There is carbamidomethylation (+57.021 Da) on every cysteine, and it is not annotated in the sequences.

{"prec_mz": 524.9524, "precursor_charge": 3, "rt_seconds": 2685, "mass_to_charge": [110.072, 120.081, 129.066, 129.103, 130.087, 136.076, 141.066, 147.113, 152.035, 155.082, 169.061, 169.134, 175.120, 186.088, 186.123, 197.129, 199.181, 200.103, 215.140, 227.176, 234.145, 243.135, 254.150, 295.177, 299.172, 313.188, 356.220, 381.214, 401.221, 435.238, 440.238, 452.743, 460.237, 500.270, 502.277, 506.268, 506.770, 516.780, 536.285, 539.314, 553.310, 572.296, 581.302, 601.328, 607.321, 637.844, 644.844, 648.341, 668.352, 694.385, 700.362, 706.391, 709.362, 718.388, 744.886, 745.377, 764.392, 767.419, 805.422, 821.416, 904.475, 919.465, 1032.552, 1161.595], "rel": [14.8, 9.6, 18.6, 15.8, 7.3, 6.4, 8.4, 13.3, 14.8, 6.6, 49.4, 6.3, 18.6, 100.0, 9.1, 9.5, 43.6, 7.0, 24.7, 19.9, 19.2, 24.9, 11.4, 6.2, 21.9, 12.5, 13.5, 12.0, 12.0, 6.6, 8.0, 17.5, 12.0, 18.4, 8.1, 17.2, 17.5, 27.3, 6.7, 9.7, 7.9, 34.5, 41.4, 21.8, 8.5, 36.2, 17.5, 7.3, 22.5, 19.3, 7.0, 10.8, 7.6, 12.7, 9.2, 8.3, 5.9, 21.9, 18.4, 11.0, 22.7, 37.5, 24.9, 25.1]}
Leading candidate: GQLIEINSHSLFSK - 0.99
Mods: none
Theoretical neutral mass: 1571.8308 Da
Intensity explained: 60%
Protein's organism: Homo sapiens
Residues whose order the peaks leave open: G1-Q2, H9-L11
Marked peaks:
- 110.072: immonium H
- 120.081: immonium F
- 129.103: y1-18
- 130.087: y1-17
- 147.113: y1
- 169.061: b2-17
- 186.088: b2
- 199.181: int. LI-28
- 215.140: int. IE-28
- 227.176: int. LI
- 234.145: y2
- 243.135: int. IE
- 299.172: b3
- 356.220: int. LIE
- 381.214: y3
- 460.237: y8^2
- 516.780: y9^2
- 572.296: y10-18^2
- 581.302: y10^2
- 637.844: y11^2
- 694.385: y12^2
- 718.388: y6
- 805.422: y7
- 919.465: y8
- 1032.552: y9
- 1161.595: y10

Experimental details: Sampled organism(s): Homo sapiens. Fragmentation type: HCD.